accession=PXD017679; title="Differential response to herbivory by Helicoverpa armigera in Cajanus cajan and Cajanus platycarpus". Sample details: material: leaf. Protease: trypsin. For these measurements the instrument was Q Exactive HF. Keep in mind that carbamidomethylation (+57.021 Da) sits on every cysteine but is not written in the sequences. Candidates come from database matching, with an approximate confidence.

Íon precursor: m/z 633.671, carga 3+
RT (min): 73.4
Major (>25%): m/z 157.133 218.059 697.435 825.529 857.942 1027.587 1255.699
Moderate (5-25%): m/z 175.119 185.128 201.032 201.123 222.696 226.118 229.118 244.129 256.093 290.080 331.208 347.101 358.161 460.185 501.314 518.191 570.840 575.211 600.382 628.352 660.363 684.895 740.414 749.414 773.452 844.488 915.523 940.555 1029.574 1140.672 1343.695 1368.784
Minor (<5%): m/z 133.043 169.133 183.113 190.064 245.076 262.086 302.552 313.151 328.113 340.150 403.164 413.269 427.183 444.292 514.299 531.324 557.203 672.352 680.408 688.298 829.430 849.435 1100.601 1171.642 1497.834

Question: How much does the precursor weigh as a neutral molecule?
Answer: The calculation (m/z − 1.00728) × 3 returns 1897.991 Da.

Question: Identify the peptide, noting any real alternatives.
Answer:
* AIGCELDLSDKPVGLGVR | 99%

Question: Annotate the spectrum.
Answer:
y7+	697.435
a2+	157.133
y8+	825.529
y10+	1027.587
y16++	857.942
y12+	1255.699
internal-GC	218.059
y11+	1140.672
internal-GCE	347.101
y5+	501.314
y9+	940.555
b2+	185.128
y1+	175.119
y13++	684.895
internal-LD	229.118
internal-LS	201.123
internal-CE	290.080
y12++	628.352
y11++	570.840
y13+	1368.784
y3+	331.208
y14++	749.414
internal-ELD	358.161
internal-CELD	518.191
internal-DK	244.129
y6+	600.382
internal-IGCE	460.185
y14-H2O++	740.414
internal-ELD-H2O	340.150
y7-NH3+	680.408
y10++	514.299
internal-LS-H2O	183.113
immonium C(cam)	133.043
internal-GC-CO	190.064
y15++	829.430
internal-CEL	403.164
y16-NH3++	849.435
internal-CE-CO	262.086
y8++	413.269
y14+	1497.834
y4+	444.292